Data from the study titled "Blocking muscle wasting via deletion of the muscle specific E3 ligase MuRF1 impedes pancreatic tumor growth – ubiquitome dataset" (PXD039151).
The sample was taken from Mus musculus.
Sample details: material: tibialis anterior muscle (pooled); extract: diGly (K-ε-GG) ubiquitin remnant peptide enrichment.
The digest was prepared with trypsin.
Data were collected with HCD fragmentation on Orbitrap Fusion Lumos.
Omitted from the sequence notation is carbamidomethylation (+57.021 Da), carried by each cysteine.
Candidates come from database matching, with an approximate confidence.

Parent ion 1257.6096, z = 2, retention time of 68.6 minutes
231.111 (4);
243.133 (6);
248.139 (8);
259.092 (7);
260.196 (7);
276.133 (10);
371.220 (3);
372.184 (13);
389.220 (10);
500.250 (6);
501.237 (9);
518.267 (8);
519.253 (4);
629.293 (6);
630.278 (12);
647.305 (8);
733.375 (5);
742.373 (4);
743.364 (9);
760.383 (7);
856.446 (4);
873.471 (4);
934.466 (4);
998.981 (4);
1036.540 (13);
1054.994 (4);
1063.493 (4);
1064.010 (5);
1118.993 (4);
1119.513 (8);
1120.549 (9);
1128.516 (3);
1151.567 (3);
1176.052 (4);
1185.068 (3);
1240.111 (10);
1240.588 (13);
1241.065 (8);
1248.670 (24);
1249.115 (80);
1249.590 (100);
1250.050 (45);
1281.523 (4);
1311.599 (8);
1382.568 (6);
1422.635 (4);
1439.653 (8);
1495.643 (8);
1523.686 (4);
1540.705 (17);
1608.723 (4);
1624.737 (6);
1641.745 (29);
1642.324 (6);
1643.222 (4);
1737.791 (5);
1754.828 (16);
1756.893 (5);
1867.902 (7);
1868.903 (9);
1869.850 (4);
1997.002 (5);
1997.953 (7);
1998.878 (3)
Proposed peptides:
1. QFLEELLTTQCDRFSQEEIK (99%)
Share of listed intensity explained: 57%; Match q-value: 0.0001; Measured neutral mass: 2513.205 Da; Stretches of unproven order: Q1-F2, R13-F14, I19-K20
Marked peaks: 243.133 is internal-LE | 248.139 is a2 | 259.092 is internal-EE | 260.196 is y2 | 276.133 is b2 | 389.220 is b3 | 500.250 is b4-H2O | 501.237 is b4-NH3 | 518.267 is b4 | 629.293 is b5-H2O | 630.278 is b5-NH3 | 647.305 is b5 | 733.375 is y6 | 742.373 is b6-H2O | 743.364 is b6-NH3 | 760.383 is b6 | 856.446 is b7-NH3 | 873.471 is b7 | 934.466 is y15^2 | 998.981 is b16^2 | 1036.540 is y8 | 1054.994 is b17-NH3^2 | 1063.493 is b17^2 | 1118.993 is b18-H2O^2 | 1119.513 is b18-NH3^2 | 1151.567 is y9 | 1176.052 is b19-NH3^2 | 1185.068 is y19-NH3^2 | 1249.115 is precursor-NH3^2 | 1311.599 is y10 | 1422.635 is y11-NH3 | 1439.653 is y11 | 1523.686 is y12-NH3 | 1540.705 is y12 | 1624.737 is y13-NH3 | 1641.745 is y13 | 1737.791 is y14-NH3 | 1754.828 is y14 | 1867.902 is y15 | 1868.903 is b15 | 1997.002 is y16